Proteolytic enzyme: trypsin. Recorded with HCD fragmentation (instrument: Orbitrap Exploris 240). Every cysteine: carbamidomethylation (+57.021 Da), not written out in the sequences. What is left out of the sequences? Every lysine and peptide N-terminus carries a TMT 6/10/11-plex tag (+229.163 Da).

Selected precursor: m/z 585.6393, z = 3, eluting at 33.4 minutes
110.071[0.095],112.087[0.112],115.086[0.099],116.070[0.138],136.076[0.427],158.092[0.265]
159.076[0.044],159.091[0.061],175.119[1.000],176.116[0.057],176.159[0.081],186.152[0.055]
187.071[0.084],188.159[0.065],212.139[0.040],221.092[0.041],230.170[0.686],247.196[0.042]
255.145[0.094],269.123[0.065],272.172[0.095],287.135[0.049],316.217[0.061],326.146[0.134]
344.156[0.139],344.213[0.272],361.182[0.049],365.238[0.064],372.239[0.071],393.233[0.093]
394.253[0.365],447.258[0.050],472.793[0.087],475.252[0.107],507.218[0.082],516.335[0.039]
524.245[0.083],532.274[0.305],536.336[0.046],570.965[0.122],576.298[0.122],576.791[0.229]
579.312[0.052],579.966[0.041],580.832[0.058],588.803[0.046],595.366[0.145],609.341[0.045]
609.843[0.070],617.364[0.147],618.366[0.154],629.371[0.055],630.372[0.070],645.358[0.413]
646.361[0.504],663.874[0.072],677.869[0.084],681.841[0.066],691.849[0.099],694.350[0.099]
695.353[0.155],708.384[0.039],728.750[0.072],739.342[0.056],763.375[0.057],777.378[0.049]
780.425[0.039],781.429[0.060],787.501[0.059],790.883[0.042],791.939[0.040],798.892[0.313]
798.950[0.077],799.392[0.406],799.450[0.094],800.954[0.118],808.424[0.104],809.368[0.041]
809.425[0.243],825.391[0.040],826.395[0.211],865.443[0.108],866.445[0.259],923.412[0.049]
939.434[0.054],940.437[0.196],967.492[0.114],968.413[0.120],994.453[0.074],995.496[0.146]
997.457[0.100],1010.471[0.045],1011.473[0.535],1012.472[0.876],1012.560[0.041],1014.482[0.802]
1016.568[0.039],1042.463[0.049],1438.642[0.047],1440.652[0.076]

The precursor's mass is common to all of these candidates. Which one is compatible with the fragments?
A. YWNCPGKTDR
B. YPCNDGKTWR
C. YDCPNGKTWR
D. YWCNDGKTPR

D

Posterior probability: 99%
Explained peaks:
175.12 → y1
272.17 → y2
787.50 → y5
394.25 → y5^2+
1016.57 → y7
588.80 → y8^2+
681.84 → y9^2+
393.23 → b1
579.31 → b2
739.34 → b3
968.41 → b5
691.85 → b7^2+
158.09 → y1-NH3
255.15 → y2-NH3
365.24 → a1
579.97 → precursor-NH3^3+
516.34 → internal GKT
112.09 → imm. R-NH3
136.08 → imm. Y
159.09 → imm. W
230.17 → whole tag
Another precursor seems to contribute: NMGLYGER (2+), giving y3 361.18, b2 475.25, y4 524.25, b3 532.27, b4 645.36, y6 694.35, b5 808.42, y7 825.39, b6 865.44